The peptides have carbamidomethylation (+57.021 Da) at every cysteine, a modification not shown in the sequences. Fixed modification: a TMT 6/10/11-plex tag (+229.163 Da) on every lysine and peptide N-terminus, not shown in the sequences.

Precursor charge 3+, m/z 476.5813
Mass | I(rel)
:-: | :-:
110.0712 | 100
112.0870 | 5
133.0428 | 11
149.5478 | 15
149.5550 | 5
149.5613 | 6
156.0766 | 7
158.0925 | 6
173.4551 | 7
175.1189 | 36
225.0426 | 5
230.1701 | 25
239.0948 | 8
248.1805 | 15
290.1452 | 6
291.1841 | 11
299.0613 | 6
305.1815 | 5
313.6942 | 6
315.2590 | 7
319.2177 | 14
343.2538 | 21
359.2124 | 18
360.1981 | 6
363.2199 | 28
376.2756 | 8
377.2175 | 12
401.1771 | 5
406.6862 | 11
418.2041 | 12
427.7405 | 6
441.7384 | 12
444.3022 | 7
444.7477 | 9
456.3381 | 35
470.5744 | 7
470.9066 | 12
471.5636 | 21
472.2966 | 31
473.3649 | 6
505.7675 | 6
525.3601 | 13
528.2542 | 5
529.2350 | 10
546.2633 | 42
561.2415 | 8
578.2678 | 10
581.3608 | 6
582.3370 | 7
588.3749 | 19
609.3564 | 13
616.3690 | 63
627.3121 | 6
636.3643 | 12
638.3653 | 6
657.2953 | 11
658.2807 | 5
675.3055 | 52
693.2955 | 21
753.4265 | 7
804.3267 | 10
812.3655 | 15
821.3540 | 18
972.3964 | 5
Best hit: ILCHEQQDR
Assignment confidence: 99%
Formula: C56[13C]4H99N18[15N]O19S; Theoretical neutral mass: 1426.7190 Da; Error: +2.2 ppm; Cleavages seen: 8 of 8; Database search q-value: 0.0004; From protein: Serine/threonine-protein kinase 16 (STK16, O75716); Observed mass: 1426.722 Da; Residues whose order the peaks leave open: none
Fragment matches:
110.07	imm. H
112.09	imm. R-NH3
133.04	imm. C(cam)
158.09	y1-NH3
175.12	y1
230.17	whole tag
290.15	y2
315.26	a1
343.25	b1
377.22	b4 2+
401.18	y3-NH3
406.69	y6 2+
418.20	y3
441.74	b5 2+
456.34	b2
470.57	precursor-H2O 3+
470.91	precursor-NH3 3+
505.77	b6 2+
528.25	y4-H2O
529.24	y4-NH3
546.26	y4
588.37	a3
616.37	b3
627.31	b8 2+
657.30	y5-H2O
658.28	y5-NH3
675.31	y5
753.43	b4
812.37	y6
972.40	y7

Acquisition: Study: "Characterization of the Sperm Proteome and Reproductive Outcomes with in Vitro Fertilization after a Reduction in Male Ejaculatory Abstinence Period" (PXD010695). Organism: Homo sapiens. The sample: material: sperm from semen; clinical group: normal. Protein digestion was performed with trypsin. Instrument: Orbitrap Fusion; fragmentation: HCD.